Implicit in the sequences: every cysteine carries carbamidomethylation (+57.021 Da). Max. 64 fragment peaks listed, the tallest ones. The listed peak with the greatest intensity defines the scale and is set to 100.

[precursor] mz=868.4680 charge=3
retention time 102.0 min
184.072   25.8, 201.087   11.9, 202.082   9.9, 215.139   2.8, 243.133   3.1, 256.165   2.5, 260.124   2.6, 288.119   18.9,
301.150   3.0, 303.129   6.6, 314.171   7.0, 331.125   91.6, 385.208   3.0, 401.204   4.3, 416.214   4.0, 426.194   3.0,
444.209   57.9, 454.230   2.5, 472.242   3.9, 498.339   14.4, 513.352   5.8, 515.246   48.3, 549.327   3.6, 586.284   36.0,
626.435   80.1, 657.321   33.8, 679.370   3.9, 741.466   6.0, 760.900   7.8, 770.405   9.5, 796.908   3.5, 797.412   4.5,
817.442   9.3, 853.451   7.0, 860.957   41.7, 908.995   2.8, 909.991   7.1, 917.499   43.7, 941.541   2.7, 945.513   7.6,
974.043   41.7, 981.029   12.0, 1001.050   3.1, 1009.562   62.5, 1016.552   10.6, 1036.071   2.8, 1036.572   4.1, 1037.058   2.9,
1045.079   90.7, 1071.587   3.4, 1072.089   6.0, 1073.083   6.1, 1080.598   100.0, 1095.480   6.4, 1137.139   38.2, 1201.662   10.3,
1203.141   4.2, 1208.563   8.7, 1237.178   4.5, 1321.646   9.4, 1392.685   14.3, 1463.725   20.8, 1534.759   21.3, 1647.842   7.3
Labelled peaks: y4 513.352; y5 +L 626.435; y6 +D 741.466; y8 +AE 941.541; y9 2+ +R 549.327; y11 2+ +ME 679.370; y12 2+ +Y 760.900; y13 2+ +I 817.442; y14 2+ +S 860.957; y15 2+ +L 917.499; y16 2+ +L 974.043; y17 2+ +A 1009.562; y18 2+ +A 1045.079; y19 2+ +A 1080.598; y20 2+ +L 1137.139; y21 2+ +E 1201.662; y22 2+ +A 1237.178; b2 +[+43.0058]-SA 202.082; b3 +E 331.125; b4 +L 444.209; b5 +A 515.246; b6 +A 586.284; b7 +A 657.321; b8 +L 770.405; y17-NH3 2+ 1001.050; y18-H2O 2+ 1036.071; y18-NH3 2+ 1036.572; y19-H2O 2+ 1071.587; y19-NH3 2+ 1072.089; b2-H2O 184.072; b4-H2O 426.194; a3 303.129; a4 416.214; int. AE 201.087; int. EL-CO 215.139; int. EL 243.133; int. LAA 256.165; int. AEL 314.171; int. AELA 385.208
Best match: [+43.0058]-SAELAAALLSIYMERAEDLPLRK
Probability: 99%
Error: +1.3 ppm | Source protein: Extended synaptotagmin-1 (ESYT1, Q9BSJ8) | Location: 792-814 | Neutral mass: 2602.382 Da

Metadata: Organism of origin: Homo sapiens. Sample details: strain: U2OS; treatment: untreated; time: 0 h; extract: His10-SUMO-2 conjugate purification (denaturing). Cleaved with trypsin. Fragmentation was done with HCD.